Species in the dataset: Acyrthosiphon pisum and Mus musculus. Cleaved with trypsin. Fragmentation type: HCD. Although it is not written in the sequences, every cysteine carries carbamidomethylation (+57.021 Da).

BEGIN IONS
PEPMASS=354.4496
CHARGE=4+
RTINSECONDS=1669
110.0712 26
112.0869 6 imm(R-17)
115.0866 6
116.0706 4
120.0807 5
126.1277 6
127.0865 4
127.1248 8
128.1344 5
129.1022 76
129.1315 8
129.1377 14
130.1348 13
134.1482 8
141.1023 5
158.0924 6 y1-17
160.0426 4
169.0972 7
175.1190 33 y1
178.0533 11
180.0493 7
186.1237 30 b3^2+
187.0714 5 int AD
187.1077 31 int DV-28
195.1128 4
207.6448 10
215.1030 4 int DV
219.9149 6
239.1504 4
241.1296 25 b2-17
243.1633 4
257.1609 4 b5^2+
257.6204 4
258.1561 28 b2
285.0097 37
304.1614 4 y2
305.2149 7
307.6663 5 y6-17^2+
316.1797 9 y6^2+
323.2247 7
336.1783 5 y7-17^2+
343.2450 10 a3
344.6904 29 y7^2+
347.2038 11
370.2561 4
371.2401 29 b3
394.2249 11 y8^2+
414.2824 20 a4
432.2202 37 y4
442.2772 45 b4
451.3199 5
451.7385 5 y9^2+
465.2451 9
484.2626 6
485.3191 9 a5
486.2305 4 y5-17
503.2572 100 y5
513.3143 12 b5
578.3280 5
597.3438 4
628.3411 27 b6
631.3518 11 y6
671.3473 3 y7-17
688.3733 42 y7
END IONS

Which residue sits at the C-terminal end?
Arginine, symbol R.

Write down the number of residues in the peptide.
Length: 14 residues.

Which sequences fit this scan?
TRLAADVGKAGAER
ID confidence: 0.99

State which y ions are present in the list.
y1, y2, y4, y5, y6, y7, y8 and y9.

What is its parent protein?
ADP/ATP translocase 2 (Slc25a5, P51881, Mus musculus), residues 139 to 152.